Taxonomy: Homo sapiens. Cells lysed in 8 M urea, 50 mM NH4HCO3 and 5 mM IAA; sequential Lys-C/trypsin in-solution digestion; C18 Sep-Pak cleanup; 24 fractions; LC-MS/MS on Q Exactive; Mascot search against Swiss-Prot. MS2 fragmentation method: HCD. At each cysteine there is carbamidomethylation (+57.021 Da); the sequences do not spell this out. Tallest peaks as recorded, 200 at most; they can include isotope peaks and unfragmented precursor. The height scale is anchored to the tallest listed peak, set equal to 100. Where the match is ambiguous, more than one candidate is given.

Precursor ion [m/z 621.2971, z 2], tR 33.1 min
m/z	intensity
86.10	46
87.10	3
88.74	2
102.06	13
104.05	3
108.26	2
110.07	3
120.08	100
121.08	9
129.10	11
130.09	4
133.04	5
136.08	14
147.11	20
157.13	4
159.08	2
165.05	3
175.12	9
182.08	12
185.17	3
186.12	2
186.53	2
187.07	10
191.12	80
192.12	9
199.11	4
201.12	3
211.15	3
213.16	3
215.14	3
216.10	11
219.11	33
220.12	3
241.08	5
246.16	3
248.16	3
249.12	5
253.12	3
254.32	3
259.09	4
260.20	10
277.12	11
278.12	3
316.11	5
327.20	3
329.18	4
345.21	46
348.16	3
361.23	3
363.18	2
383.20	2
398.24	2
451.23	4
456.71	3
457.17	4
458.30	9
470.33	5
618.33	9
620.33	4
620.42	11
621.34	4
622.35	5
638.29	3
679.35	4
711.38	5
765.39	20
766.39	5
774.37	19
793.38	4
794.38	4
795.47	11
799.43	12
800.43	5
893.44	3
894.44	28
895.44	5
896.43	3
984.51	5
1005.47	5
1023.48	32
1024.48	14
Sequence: AFEEFCLPTK
Confidence: confident
Modifications: only the fixed ones | Monoisotopic mass: 1240.5798 Da | Explained intensity: 69% | Backbone bonds with an ion: 8 of 9 | Residues the ladder does not order: A1-F2
Assigned peaks: y1 at 147.11 | y2 at 248.16 | y3 at 345.21 | y4 at 458.30 | y5 at 618.33 | y6 at 765.39 | y6++ at 383.20 | y7 at 894.44 | y8 at 1023.48 | b2 at 219.11 | b3 at 348.16 | y1-H2O at 129.10 | y1-NH3 at 130.09 | y3-H2O at 327.20 | y8-H2O at 1005.47 | a2 at 191.12 | int. PT at 199.11 | int. LP at 211.15 | int. EE-H2O at 241.08 | int. FE-CO at 249.12 | int. EE at 259.09 | int. FE at 277.12 | Imm-L/I at 86.10 | Imm-E at 102.06 | Imm-F at 120.08 | Imm-C(cam) at 133.04 | Imm-L/I iso1 at 87.10 | Imm-F iso1 at 121.08 | a2 iso1 at 192.12 | b2 iso1 at 220.12 | int. FE iso1 at 278.12 | y6 iso1 at 766.39 | y7 iso1 at 895.44 | y8 iso1 at 1024.48